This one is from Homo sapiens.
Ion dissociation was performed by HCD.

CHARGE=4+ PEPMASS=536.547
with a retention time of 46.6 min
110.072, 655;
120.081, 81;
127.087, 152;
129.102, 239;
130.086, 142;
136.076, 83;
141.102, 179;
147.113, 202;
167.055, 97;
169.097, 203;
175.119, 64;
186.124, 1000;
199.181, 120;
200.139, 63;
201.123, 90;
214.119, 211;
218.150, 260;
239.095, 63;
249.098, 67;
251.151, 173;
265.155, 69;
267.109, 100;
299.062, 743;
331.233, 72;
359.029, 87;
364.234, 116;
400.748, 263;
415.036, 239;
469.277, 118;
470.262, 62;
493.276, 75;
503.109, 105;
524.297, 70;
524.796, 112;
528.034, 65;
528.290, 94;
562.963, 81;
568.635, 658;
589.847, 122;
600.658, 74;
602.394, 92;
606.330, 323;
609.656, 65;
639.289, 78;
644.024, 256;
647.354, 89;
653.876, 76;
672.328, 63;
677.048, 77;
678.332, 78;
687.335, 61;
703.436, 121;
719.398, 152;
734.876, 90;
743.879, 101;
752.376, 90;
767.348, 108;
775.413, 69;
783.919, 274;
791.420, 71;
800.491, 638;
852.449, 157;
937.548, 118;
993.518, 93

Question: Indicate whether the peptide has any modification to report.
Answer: No, there is none to report.

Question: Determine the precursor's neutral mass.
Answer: With 1.00728 as the proton mass, (m/z − 1.00728) × 4 = 2142.159 Da.

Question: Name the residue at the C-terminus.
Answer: K, that is, lysine.

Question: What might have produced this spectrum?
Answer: NVLLHEMQIQHPTASLIAK 99%

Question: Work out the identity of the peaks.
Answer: 110.072 is H immonium, 129.102 is y1-H2O, 130.086 is y1-NH3, 147.113 is y1, 186.124 is a2, 200.139 is y2-H2O, 201.123 is y2-NH3, 214.119 is b2, 218.150 is y2, 249.098 is internal HE-H2O, 251.151 is internal LH, 267.109 is internal HE, 331.233 is y3, 364.234 is internal LLH, 400.748 is y8++, 469.277 is y9++, 470.262 is internal PTASL, 493.276 is internal LLHE, 524.297 is y10-H2O++, 524.796 is y10-NH3++, 568.635 is y15+++, 589.847 is y11++, 606.330 is y16+++, 644.024 is y17+++, 653.876 is y12++, 677.048 is y18+++, 703.436 is y7, 719.398 is y13++, 775.413 is y14-NH3++, 783.919 is y14++, 800.491 is y8, 852.449 is y15++, 937.548 is y9

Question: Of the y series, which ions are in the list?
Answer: y1, y2, y3, y7, y8, y9, y11, y12, y13, y14, y15, y16, y17 and y18.

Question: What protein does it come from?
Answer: T-complex protein 1 subunit zeta (CCT6A, P40227), residues 61 to 79.

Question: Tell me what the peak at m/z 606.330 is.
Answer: Identity of m/z 606.330: y16+++ - the last 16 residues (LHEMQIQHPTASLIAK), charge 3+.

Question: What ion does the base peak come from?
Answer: Peak m/z 186.124 -> a2: the first 2 residues (NV), charge 1+, minus CO.